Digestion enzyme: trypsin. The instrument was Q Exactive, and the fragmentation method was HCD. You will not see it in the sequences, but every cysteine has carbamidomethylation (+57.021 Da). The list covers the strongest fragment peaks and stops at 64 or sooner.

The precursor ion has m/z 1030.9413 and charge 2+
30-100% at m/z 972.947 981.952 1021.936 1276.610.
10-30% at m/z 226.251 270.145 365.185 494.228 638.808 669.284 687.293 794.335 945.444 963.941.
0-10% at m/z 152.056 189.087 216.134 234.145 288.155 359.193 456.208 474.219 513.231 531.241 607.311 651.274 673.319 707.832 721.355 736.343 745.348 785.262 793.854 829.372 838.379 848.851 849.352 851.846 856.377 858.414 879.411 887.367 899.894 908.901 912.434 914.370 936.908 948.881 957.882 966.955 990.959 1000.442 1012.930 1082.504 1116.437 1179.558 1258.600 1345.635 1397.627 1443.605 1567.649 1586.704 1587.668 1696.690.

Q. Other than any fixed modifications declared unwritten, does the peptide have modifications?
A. Yes. On the peptide: phosphorylation on S8.

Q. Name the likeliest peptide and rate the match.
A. TSVADGSS(ph)PPHSHNIEMSK 99%

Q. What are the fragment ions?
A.
m/z 234.145: y2
m/z 365.185: y3
m/z 494.228: y4
m/z 607.311: y5
m/z 721.355: y6
m/z 858.414: y7
m/z 945.444: y8
m/z 1082.504: y9
m/z 1179.558: y10
m/z 1276.610: y11
m/z 638.808: y11^2+
m/z 1443.605: y12
m/z 1587.668: y14
m/z 794.335: y14^2+
m/z 851.846: y15^2+
m/z 887.367: y16^2+
m/z 936.908: y17^2+
m/z 189.087: b2
m/z 288.155: b3
m/z 359.193: b4
m/z 474.219: b5
m/z 531.241: b6
m/z 1116.437: b11
m/z 1567.649: b15
m/z 1696.690: b16
m/z 848.851: b16^2+
m/z 914.370: b17^2+
m/z 957.882: b18^2+
m/z 216.134: y2-18
m/z 1258.600: y11-18
m/z 1345.635: y12-98
m/z 673.319: y12-98^2+
m/z 745.348: y14-98^2+
m/z 838.379: y16-98^2+
m/z 270.145: b3-18
m/z 456.208: b5-18
m/z 513.231: b6-18
m/z 687.293: b8-98
m/z 908.901: b18-98^2+
m/z 948.881: b18-18^2+
m/z 981.952: precursor-98^2+
m/z 1021.936: precursor-18^2+
m/z 849.352: b16^2+ iso1

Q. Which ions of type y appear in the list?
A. y2, y3, y4, y5, y6, y7, y8, y9, y10, y11, y12, y14, y15, y16 and y17.

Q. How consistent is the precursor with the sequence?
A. With a calculated m/z of 1030.9408, the error comes to +0.5 ppm.

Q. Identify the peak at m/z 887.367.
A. At m/z 887.367: y16^2+, corresponding to the last 16 residues (ADGSSPPHSHNIEMSK), charge 2+.

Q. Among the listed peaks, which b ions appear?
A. b2, b3, b4, b5, b6, b11, b15, b16, b17 and b18.